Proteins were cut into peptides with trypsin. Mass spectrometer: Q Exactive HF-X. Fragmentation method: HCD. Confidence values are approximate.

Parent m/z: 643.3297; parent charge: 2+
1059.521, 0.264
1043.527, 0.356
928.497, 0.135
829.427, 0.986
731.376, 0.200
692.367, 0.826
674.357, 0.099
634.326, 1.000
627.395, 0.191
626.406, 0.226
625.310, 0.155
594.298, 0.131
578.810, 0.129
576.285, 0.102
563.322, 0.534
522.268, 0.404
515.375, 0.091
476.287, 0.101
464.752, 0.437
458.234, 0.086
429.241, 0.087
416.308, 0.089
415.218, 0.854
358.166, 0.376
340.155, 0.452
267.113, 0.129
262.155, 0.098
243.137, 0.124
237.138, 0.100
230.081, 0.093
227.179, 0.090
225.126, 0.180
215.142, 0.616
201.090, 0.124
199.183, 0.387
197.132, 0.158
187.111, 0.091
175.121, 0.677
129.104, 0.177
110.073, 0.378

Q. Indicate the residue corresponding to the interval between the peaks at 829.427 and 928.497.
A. The two peaks differ by 99.070; this matches valine (V), residue mass 99.068.

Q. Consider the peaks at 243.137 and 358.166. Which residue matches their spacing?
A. It works out to 115.029, which fits aspartate (D) (residue mass 115.027).

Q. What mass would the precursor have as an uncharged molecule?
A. That works out to 1284.645 Da: (m/z − 1.00728) × 2.

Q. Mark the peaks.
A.
* 175.121 = y1 +R
* 262.155 = y2 +S
* 476.287 = y4 +TI
* 563.322 = y5 +S
* 692.367 = y6 +E
* 829.427 = y7 +H
* 415.218 = y7(2+)
* 928.497 = y8 +V
* 464.752 = y8(2+)
* 1043.527 = y9 +D
* 522.268 = y9(2+)
* 578.810 = y10(2+) +I
* 243.137 = b2 +EI
* 358.166 = b3 +D
* 594.298 = b5 +VH
* 674.357 = y6-18
* 225.126 = b2-18
* 340.155 = b3-18
* 576.285 = b5-18
* 215.142 = a2
* 634.326 = precursor-18(2+)
* 237.138 = internal VH
* 267.113 = internal HE
* 110.073 = Imm-H

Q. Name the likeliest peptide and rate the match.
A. EIDVHESTISR, near certain

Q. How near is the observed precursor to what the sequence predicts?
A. Calculated m/z 643.3228 implies an error of +10.8 ppm.

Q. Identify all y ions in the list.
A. y1, y2, y4, y5, y6, y7, y8, y9 and y10.